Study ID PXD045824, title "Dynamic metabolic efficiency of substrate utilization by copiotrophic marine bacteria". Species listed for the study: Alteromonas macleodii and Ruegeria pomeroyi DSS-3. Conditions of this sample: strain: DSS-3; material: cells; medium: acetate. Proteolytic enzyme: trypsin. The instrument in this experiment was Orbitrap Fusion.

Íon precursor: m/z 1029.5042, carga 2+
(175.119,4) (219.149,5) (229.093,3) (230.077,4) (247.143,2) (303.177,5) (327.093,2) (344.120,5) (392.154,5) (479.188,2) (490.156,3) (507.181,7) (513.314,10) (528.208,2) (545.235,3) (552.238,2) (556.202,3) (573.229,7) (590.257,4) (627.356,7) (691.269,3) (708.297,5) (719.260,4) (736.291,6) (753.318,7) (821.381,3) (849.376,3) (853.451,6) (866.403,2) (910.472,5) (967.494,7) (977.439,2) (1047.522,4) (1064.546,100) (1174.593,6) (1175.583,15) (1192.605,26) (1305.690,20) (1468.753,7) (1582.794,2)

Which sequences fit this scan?
FVDNNYIQPGGPENPLGAR
How sure: very strong, 99%

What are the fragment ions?
y1 175.119; a2 219.149; int NN 229.093; int DN 230.077; b2 247.143; y3 303.177; int DNN 344.120; int NNY 392.154; int DNNY 507.181; y5 513.314; int PGGPEN 552.238; b5-NH3 573.229; b5 590.257; y6 627.356; b6-NH3 736.291; b6 753.318; b7-NH3 849.376; y8 853.451; b7 866.403; y9 910.472; y10 967.494; b8-NH3 977.439; y11-NH3 1047.522; y11 1064.546; y12-H2O 1174.593; y12-NH3 1175.583; y12 1192.605; y13 1305.690; y14 1468.753; y15 1582.794

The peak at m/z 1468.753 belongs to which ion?
At m/z 1468.753 the ion is y14, which denotes the last 14 residues (YIQPGGPENPLGAR), charge 1+.

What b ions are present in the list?
b2, b5, b6 and b7.

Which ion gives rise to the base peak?
That peak, m/z 1064.546, is y11: the last 11 residues (PGGPENPLGAR), charge 1+.

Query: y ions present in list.
y1, y3, y5, y6, y8, y9, y10, y11, y12, y13, y14 and y15.